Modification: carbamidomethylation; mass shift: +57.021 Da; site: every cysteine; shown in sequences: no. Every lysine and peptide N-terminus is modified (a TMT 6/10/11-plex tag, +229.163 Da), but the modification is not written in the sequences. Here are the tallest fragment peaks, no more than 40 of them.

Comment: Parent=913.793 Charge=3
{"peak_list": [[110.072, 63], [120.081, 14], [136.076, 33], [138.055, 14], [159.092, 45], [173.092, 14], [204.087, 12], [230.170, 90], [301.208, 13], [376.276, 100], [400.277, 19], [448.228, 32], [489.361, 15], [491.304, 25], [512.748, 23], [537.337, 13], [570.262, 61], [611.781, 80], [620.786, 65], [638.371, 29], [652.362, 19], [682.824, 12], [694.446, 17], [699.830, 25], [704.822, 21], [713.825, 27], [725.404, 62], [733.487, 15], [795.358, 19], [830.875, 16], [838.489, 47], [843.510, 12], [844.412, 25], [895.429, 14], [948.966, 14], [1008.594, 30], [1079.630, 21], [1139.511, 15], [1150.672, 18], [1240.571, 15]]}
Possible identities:
1. AVHDQDEDTWYAAGILSFDK, probability 99%
Modifications: only the fixed ones
Chemical formula: C118[13C]8H185N27[15N]2O39
Monoisotopic mass: 2738.3594 Da
Intensity explained: 84%
Precursor neutral mass: 2738.357 Da
Termini: one end was not made by the enzyme
Annotated peaks: 110.072 is imm(H), 120.081 is imm(F), 136.076 is imm(Y), 159.092 is imm(W), 230.170 is whole tag, 301.208 is b1, 376.276 is y1, 400.277 is b2, 448.228 is b6²⁺, 491.304 is y2, 512.748 is b7²⁺, 537.337 is b3, 570.262 is b8²⁺, 611.781 is b9-H2O²⁺, 620.786 is b9²⁺, 638.371 is y3, 652.362 is b4, 704.822 is b10-H2O²⁺, 713.825 is b10²⁺, 725.404 is y4, 795.358 is b11²⁺, 830.875 is b12²⁺, 838.489 is y5, 1008.594 is y7, 1079.630 is y8, 1139.511 is b8, 1150.672 is y9, 1240.571 is b9

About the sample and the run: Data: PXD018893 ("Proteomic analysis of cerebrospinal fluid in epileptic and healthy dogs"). Taxonomy: Canis lupus familiaris. The sample: material: cerebrospinal fluid. Proteins were cut into peptides with trypsin. Mass spectrometer used: Q Exactive Plus.